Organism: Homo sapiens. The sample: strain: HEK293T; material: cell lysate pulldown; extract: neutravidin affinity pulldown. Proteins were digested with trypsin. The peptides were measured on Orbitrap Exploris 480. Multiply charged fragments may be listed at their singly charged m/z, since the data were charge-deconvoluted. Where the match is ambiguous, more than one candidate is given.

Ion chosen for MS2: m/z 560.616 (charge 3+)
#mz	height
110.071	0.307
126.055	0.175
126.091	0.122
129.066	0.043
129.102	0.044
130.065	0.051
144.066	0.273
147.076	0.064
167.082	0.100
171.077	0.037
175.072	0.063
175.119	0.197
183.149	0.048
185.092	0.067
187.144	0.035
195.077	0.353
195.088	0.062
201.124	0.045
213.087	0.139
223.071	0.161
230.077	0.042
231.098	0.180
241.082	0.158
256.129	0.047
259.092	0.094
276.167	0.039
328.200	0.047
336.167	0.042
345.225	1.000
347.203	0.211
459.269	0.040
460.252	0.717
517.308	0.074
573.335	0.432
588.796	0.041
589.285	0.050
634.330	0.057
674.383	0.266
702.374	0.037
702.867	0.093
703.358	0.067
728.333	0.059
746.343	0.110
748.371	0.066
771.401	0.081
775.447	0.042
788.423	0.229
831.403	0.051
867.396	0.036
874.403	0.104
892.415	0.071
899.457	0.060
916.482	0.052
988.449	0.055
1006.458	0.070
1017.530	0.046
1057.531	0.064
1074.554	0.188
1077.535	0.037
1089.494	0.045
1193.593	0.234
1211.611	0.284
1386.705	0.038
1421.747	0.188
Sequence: SSVNDIGDDWK(gg)ATR picked at isotope +2
Estimated confidence: leaning, 80%
Not ruled out: none
Observed mass: 1678.826 Da (M+2 peak)
Peak labels: y1 at 175.12, y2 at 276.17, y3 at 347.20, b2 at 175.07, y7-NH3 at 988.45, b3-H2O at 256.13, a2 at 147.08